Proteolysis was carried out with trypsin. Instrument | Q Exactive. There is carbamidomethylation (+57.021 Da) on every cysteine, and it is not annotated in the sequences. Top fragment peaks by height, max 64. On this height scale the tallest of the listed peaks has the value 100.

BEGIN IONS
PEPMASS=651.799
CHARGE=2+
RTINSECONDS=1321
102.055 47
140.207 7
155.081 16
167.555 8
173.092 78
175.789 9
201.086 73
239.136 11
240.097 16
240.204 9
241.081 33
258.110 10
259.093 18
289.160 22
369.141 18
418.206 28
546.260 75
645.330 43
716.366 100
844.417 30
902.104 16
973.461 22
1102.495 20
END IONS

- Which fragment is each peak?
  m/z 289.160: y2 +NR
m/z 418.206: y3 +E
m/z 546.260: y4 +Q
m/z 645.330: y5 +V
m/z 716.366: y6 +A
m/z 844.417: y7 +Q
m/z 973.461: y8 +E
m/z 1102.495: y9 +E
m/z 201.086: b2 +AE
m/z 173.092: a2
m/z 241.081: int EE-H2O
m/z 259.093: int EE
m/z 102.055: imm(E)

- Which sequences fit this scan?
  - AEEEQAVQENR	near certain

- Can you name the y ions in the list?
  y2, y3, y4, y5, y6, y7, y8 and y9.

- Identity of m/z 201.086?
  At m/z 201.086: b2, corresponding to the first 2 residues (AE), charge 1+.

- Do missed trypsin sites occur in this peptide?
  Missed cleavages: none.

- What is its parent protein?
  AAA-ATPase-like domain-containing protein (HMPREF9195_00635, A0AA87NNS4, Treponema medium), residues 77 to 87; the same sequence is also encoded elsewhere (other genes: 1).